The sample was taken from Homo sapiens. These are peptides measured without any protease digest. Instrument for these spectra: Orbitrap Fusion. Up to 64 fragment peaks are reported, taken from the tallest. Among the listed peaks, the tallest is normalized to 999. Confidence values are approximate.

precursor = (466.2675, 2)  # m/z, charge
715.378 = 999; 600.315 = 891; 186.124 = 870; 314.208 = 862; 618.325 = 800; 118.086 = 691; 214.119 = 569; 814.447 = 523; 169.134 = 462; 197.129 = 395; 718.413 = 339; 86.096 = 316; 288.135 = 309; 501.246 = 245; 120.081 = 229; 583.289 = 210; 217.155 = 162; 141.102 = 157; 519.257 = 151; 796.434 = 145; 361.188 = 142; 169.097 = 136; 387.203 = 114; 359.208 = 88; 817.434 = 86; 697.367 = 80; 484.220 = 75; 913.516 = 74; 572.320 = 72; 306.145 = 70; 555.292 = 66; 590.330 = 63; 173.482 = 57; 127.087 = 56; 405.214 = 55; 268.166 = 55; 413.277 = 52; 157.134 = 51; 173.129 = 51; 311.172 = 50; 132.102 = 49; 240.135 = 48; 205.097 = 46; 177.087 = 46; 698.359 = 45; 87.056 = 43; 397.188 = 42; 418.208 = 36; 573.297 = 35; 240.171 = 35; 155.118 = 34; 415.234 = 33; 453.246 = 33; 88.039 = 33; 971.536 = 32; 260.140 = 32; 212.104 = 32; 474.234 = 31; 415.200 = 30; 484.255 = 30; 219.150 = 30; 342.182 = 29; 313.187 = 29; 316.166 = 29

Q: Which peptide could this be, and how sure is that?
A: NVFGTVPVV
How sure: almost certain
Competing matches: -

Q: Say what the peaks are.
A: 87.06: a1, 118.09: y1, 120.08: immonium F, 169.13: int. VP-CO, 186.12: a2, 197.13: int. VP, 205.10: int. FG, 214.12: b2, 217.16: y2, 288.14: int. FGT-H2O, 306.15: int. FGT, 314.21: y3, 361.19: b3, 405.21: int. VFGT, 413.28: y4, 418.21: b4, 501.25: b5-H2O, 519.26: b5, 590.33: a6, 600.32: b6-H2O, 618.33: b6, 697.37: b7-H2O, 715.38: b7, 718.41: y7, 796.43: b8-H2O, 814.45: b8

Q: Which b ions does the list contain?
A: b2, b3, b4, b5, b6, b7 and b8.

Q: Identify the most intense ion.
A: m/z 715.378 represents b7, namely the first 7 residues (NVFGTVP), charge 1+.